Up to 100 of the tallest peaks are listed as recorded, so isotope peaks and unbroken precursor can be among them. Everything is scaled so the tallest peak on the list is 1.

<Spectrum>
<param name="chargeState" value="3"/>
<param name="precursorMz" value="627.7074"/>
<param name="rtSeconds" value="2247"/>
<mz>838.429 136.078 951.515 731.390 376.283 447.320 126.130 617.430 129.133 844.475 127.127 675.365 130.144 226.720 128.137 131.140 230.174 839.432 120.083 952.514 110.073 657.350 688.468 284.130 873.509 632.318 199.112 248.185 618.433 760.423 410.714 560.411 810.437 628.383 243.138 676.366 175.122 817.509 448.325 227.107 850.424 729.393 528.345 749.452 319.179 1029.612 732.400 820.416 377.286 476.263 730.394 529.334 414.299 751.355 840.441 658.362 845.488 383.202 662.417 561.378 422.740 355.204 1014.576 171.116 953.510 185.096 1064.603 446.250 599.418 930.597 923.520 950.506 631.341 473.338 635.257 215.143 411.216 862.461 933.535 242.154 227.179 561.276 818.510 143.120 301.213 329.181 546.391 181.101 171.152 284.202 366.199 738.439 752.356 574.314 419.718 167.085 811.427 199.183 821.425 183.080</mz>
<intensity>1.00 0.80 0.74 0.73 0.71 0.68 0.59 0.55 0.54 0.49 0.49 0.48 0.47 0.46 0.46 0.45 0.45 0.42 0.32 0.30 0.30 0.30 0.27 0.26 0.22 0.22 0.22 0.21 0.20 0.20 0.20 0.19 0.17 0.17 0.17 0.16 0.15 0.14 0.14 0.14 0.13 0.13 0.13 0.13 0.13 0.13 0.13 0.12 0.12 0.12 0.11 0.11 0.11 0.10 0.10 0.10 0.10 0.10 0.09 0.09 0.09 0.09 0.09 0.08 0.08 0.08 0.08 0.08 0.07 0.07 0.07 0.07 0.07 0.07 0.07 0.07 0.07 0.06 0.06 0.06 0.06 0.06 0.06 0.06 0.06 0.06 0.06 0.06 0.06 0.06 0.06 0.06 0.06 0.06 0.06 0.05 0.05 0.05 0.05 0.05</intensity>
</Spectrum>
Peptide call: [TMT6plex]-TN[Deamidated]AGTYLLEAGLAK[TMT6plex] (high)
Modified residues: a TMT 6/10/11-plex tag on the N-terminus, deamidation on N2 and a TMT 6/10/11-plex tag on K14
Precursor mass error: +18.2 ppm
Bonds covered: 11 of 13
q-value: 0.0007
Observed mass: 1880.100 Da
Ions assigned: 126.130 -> tag reporter | 127.127 -> tag reporter | 128.137 -> tag reporter | 129.133 -> tag reporter | 130.144 -> tag reporter | 131.140 -> tag reporter | 136.078 -> imm. Y | 143.120 -> int(GL-CO) | 171.116 -> int(GL) | 199.183 -> int(LL-CO) | 215.143 -> int(LE-CO) | 227.179 -> int(LL) | 230.174 -> cleaved tag | 242.154 -> int(AGL) | 243.138 -> int(LE) | 376.283 -> y1 | 377.286 -> y1 13C | 446.250 -> b2 | 447.320 -> y2 | 448.325 -> y2 13C | 560.411 -> y3 | 574.314 -> b4 | 599.418 -> y4-H2O | 617.430 -> y4 | 618.433 -> y4 13C | 657.350 -> b5-H2O | 658.362 -> b5-H2O 13C | 675.365 -> b5 | 676.366 -> b5 13C | 688.468 -> y5 | 810.437 -> a6 | 811.427 -> a6 13C | 817.509 -> y6 | 818.510 -> y6 13C | 820.416 -> b6-H2O | 821.425 -> b6-H2O 13C | 838.429 -> b6 | 839.432 -> b6 13C | 840.441 -> b6 13C2 | 923.520 -> a7 | 930.597 -> y7 | 951.515 -> b7 | 952.514 -> b7 13C | 953.510 -> b7 13C2 | 1064.603 -> b8

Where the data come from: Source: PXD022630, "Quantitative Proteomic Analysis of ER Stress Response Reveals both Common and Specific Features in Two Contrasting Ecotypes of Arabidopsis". Taxon: Arabidopsis thaliana. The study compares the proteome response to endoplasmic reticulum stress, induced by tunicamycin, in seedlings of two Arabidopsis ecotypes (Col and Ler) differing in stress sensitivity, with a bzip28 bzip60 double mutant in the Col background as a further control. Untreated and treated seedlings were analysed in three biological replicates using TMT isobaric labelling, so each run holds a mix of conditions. Recorded for this sample: material: whole seedlings. Digestion enzyme: trypsin. Acquisition details: instrument Q Exactive, fragmentation HCD.